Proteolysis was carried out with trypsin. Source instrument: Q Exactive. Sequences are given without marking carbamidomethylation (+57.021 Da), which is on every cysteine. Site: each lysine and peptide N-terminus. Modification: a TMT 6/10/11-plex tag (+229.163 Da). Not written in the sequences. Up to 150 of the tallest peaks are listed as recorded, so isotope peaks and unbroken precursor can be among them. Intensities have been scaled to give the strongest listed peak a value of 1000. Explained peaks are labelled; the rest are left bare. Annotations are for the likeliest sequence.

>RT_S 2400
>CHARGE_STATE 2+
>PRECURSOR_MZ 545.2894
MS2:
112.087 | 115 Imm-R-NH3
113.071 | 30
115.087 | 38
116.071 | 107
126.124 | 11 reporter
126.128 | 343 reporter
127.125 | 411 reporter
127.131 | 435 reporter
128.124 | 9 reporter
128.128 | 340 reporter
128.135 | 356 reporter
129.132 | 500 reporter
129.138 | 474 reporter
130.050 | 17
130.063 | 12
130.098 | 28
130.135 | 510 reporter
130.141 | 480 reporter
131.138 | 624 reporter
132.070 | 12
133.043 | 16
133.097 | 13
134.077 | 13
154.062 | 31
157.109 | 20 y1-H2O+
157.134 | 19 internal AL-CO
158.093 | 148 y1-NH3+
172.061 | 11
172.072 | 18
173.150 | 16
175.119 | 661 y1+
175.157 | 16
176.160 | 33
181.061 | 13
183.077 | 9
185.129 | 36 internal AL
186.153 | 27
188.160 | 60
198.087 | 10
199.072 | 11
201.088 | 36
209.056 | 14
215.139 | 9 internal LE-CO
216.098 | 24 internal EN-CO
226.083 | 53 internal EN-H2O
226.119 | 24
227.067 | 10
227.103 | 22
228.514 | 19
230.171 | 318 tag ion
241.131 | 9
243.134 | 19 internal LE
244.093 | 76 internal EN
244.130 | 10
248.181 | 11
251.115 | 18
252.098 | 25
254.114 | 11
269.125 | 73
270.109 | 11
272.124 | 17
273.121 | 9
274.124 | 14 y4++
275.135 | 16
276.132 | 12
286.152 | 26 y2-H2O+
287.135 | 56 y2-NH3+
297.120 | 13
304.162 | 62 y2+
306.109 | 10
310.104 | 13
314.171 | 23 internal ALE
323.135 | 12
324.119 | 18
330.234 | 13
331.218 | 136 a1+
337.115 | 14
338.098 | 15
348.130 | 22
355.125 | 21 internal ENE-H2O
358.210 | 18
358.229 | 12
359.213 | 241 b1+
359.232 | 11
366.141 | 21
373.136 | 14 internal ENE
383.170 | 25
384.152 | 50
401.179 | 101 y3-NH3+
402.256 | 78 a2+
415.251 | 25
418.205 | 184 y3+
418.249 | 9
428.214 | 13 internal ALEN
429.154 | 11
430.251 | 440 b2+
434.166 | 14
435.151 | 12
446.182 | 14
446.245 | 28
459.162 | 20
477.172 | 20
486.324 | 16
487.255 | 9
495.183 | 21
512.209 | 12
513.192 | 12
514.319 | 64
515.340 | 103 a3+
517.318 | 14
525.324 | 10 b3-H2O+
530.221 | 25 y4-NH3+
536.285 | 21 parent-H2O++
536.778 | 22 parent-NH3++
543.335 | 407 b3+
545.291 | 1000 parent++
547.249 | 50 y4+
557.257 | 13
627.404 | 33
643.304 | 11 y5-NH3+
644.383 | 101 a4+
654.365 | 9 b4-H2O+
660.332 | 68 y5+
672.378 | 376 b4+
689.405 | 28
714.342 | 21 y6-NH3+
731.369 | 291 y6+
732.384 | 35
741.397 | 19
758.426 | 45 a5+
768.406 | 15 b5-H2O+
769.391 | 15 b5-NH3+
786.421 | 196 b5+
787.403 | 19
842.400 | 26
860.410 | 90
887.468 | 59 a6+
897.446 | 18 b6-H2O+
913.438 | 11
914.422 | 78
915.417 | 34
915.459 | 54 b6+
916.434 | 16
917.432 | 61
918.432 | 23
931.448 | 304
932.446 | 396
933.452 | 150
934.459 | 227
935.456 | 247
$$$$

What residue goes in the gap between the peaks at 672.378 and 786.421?
For a gap of 114.043, the match is asparagine (N), with residue mass 114.043.

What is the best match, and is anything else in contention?
EALENER
Estimated confidence: near certain, 99%

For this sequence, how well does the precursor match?
The deviation from the calculated m/z of 545.2905 is -2.1 ppm.